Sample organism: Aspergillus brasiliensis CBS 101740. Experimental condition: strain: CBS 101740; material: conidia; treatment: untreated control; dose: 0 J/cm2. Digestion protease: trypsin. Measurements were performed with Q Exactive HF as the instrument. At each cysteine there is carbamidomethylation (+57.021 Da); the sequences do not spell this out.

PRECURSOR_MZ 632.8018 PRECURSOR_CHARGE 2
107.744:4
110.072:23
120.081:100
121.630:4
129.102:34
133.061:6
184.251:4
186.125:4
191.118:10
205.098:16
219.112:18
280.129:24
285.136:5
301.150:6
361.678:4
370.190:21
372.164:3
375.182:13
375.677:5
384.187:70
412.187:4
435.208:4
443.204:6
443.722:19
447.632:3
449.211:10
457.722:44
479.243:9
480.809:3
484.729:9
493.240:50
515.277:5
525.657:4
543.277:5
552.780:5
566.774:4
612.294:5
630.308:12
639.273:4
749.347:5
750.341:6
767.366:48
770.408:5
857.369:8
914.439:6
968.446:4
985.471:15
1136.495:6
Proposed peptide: KGDEISHFAFGG
Conf.: secure
PTMs: none
Calculated mass: 1263.5884 Da
Error: +0.5 ppm
Explained intensity: 79%
Bonds covered: 9 of 11
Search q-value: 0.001
Source protein: Phosphatidylserine decarboxylase (ASPBRDRAFT_49221, A0A1L9U396)
Precursor neutral mass: 1263.589 Da
Termini: one end was not made by the enzyme
Explained peaks: F immonium at 120.081, b7 2+ at 384.187, b9 2+ at 493.240, b7 at 767.366, b8 2+ at 457.722, y3 at 280.129, H immonium at 110.072, internal-FA at 219.112, internal-FG at 205.098, b9 at 985.471, b7-H2O 2+ at 375.182, b6 at 630.308, internal-FA-CO at 191.118, b8-NH3 2+ at 449.211, b9-NH3 2+ at 484.729, b8 at 914.439, y2 at 133.061, internal-SHFA at 443.204, b7-NH3 at 750.341, b3 at 301.150, y11 at 1136.495, b6-H2O at 612.294, a5 at 515.277, b7-NH3 2+ at 375.677, b5 at 543.277, internal-HF at 285.136, b2 at 186.125, b9-NH3 at 968.446, b10 2+ at 566.774, b4-H2O at 412.187, internal-SHF at 372.164